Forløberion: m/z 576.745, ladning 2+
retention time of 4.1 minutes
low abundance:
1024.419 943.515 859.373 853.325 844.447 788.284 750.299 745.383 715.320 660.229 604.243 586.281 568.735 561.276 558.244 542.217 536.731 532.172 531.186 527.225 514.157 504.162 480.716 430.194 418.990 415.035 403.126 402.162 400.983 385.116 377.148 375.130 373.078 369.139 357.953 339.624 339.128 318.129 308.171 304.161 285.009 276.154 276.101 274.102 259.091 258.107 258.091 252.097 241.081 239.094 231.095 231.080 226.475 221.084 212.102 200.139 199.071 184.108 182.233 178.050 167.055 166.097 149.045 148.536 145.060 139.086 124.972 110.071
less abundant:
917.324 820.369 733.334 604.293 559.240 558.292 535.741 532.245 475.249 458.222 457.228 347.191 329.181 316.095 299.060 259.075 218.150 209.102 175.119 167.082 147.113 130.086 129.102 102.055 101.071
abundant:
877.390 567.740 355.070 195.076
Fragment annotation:
147.11	y1
218.15	y2
347.19	y3
475.25	y4
604.29	y5
733.33	y6
820.37	y7
877.39	y8
1024.42	y9
276.10	b2
129.10	y1-H2O
130.09	y1-NH3
200.14	y2-H2O
329.18	y3-H2O
458.22	y4-NH3
586.28	y5-H2O
715.32	y6-H2O
859.37	y8-H2O
430.19	y8-H2O^2
212.10	b2-CH4SO
258.09	b2-H2O
259.08	b2-NH3
316.10	b3-NH3
403.13	b4-NH3
531.19	b5-H2O
532.17	b5-NH3
660.23	b6-H2O
788.28	b7-H2O
917.32	b8-H2O
101.07	a1
567.74	parent-H2O^2
145.06	int(GS)
241.08	int(EE-H2O)
258.11	int(EQ)
259.09	int(EE)
274.10	int(GSE)
102.06	imm. E
Top hit: QM(+15.99)GSEEQEAK (prob. 99%)
Elemental formula: C44H73N13O21S | Calculated mass: 1151.4765 Da | Share of listed intensity explained: 52% | Neutral mass: 1151.475 Da | Order not fixed by the main ion series: none

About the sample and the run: Protease for the digest: trypsin. These are HCD spectra acquired on Orbitrap Exploris 480.